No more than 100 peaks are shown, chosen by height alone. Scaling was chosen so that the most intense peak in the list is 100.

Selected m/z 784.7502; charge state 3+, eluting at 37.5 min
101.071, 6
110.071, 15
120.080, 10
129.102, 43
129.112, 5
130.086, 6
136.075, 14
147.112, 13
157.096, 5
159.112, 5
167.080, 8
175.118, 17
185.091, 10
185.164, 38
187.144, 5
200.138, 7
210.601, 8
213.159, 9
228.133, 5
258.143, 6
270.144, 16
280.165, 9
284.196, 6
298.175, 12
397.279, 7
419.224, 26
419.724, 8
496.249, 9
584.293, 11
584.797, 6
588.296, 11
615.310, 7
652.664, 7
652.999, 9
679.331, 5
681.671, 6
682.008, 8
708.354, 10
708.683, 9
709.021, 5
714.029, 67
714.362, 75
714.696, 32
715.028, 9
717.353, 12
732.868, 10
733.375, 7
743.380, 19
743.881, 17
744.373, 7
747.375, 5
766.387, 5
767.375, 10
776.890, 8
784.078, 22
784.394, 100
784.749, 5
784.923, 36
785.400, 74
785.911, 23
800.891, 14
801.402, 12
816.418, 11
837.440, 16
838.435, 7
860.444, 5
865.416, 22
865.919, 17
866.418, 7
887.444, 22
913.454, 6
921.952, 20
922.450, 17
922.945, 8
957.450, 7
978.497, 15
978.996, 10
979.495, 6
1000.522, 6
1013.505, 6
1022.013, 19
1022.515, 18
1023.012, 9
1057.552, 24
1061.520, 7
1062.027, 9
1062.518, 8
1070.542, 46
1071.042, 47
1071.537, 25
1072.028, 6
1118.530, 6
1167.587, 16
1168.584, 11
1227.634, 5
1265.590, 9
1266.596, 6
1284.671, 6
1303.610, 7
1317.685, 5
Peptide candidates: {"LVPSLLEDKEYLDHQSGRPR": "firm"}
Mods: none | Molecular formula: C103H166N30O33 | Bonds covered: 10 of 19 | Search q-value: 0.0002 | From protein: Glycine N-acyltransferase-like protein (Gm4952, Q5FW57) | Protein positions: 142-161 | Organism: Mus musculus | Stretches of unproven order: L1-V2, E10-D13, H14-P19
Matched peaks: y18+++ isotope = 714.362 | y18+++ = 714.029 | y18++ isotope = 1071.042 | y18++ = 1070.542 | a2 = 185.164 | y18+++ 2nd isotope = 714.696 | y7++ = 419.224 | y18++ 2nd isotope = 1071.537 | y14++ = 865.416 | y15++ = 921.952 | y17++ = 1022.013 | y12++ = 743.380 | y17++ isotope = 1022.515 | y12++ isotope = 743.881 | y15++ isotope = 922.450 | y14++ isotope = 865.919 | y1 = 175.118 | y7 = 837.440 | y16++ = 978.497 | imm(H) = 110.071 | imm(Y) = 136.075 | y13++ = 800.891 | int. PSL = 298.175 | y16++ isotope = 978.996 | b2 = 213.159 | y18+++ 3rd isotope = 715.028 | int. PSL-H2O = 280.165 | y17++ 2nd isotope = 1023.012 | y15++ 2nd isotope = 922.945 | y7++ isotope = 419.724 | y14++ 2nd isotope = 866.418 | imm(Q) = 101.071 | y17-NH3++ = 1013.505 | y16++ 2nd isotope = 979.495 | y11++ = 679.331 | parent+++ = 784.749 | imm(R) = 129.112

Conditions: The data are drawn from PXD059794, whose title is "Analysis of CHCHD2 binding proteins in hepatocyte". Species sampled: Mus musculus. The sample: material: primary hepatocytes; genotype: overexpression of human CHCHD2 (adenovirus); extract: co-immunoprecipitation eluate. The protease here was trypsin. Acquired on Q Exactive HF.